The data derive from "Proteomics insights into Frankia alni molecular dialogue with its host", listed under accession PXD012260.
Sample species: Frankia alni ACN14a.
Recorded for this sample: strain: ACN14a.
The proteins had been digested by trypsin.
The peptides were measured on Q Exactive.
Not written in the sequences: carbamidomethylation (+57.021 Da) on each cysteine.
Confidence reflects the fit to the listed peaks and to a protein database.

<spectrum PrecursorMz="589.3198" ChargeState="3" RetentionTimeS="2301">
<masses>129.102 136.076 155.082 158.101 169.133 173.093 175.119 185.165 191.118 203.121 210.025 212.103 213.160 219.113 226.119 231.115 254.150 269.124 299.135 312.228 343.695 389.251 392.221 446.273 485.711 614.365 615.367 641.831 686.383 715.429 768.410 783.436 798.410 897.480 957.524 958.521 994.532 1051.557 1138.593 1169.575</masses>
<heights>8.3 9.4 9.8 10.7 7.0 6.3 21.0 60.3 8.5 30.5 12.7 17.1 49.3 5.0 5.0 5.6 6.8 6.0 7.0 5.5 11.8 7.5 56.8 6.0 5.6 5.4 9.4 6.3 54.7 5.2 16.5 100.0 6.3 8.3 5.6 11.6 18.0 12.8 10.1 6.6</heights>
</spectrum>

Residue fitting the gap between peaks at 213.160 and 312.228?
That is a gap of 99.068, so it matches valine (V) (residue mass 99.068).

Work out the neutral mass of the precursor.
First m/z − 1.00728, then × 3: 1764.938 Da.

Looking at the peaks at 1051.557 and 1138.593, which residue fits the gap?
The interval measures 87.036 and matches serine (S), residue mass 87.032.

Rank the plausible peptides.
IVVSGATSGPNPPAELTR
How sure: very strong, 99%
Alternative assignments: none

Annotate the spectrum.
175.119: y1
389.251: y3
686.383: y6
343.695: y6++
783.436: y7
392.221: y7++
897.480: y8
994.532: y9
1051.557: y10
1138.593: y11
213.160: b2
312.228: b3
185.165: a2
155.082: int(GP)
173.093: int(AT)
212.103: int(PN)
269.124: int(GPN)

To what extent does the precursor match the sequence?
Expected m/z 589.3196; deviation +0.3 ppm.

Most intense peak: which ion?
m/z 783.436 is assigned as y7, that is, the last 7 residues (PPAELTR), charge 1+.